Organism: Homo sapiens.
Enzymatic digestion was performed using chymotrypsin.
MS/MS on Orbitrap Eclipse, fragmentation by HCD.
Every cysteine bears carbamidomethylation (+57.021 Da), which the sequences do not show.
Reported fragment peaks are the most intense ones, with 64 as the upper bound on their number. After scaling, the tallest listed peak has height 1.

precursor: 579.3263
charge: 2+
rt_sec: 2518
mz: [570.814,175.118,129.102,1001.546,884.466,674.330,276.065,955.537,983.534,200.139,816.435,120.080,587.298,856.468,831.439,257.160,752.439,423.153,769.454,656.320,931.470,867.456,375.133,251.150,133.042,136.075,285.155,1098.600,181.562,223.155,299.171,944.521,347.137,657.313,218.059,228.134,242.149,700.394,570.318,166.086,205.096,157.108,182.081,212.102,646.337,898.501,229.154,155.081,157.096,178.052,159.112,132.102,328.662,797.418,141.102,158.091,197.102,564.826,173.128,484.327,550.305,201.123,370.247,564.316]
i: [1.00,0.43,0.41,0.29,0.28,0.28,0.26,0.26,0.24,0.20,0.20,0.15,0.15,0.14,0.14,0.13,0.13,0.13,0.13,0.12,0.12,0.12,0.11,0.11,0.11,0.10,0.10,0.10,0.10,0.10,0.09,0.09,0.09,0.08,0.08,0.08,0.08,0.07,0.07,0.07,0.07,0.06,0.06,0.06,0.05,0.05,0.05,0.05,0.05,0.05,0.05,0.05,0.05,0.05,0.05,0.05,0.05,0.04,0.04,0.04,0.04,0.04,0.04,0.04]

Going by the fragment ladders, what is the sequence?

In neutral form, the 2+ precursor at m/z 579.3263 has a mass of 1156.638 Da.

Starting from water plus a proton (19.018), the y series reads from the C-terminus:
y1 175.118: +156.100 = R
y? 484.327: +309.209 = residues left unassigned
y? 700.394: +216.067 = possibly D + T, or E + S
y? 831.439: +131.045 = M
y? 944.521: +113.082 = L/I
y? 1001.546: +57.025 = G
Last y -> MH+ (whole peptide): 156.10 = R

For the b series, read from the N-terminus and start from a proton (1.007):
b? 587.298: +586.291 = residues left unassigned
b? 674.330: +87.032 = S
b? 884.466: +210.136 = possibly L/I + P
b? 983.534: +99.068 = V
Gap between the last b ion and the whole peptide (MH+, less water): 156.10 = R

Across the two ladders, b 587.298 to the complement of y 700.394: 129.04 = E

Putting the steps together: RGLMES[210.136 Da]VR. This is not a full sequence. L stands for leucine or isoleucine, which have the same mass.

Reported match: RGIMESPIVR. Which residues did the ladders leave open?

210.136 = PI (calculated 210.137)
The peptide's calculated mass is 1156.639 Da.

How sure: 99%
Peak assignments:
570.814  precursor-NH3++
175.118  y_1
1001.546  y_9
884.466  b_8
674.330  b_6
955.537  a_9
983.534  b_9
587.298  b_5
856.468  a_8
831.439  y_7
257.160  y_2-NH3
656.320  b_6-H2O
944.521  y_8
700.394  y_6
570.318  precursor-H2O++
157.108  y_1-H2O
646.337  a_6
328.662  b_6-H2O++
158.091  y_1-NH3
197.102  b_2-NH3
484.327  y_4
370.247  y_3-NH3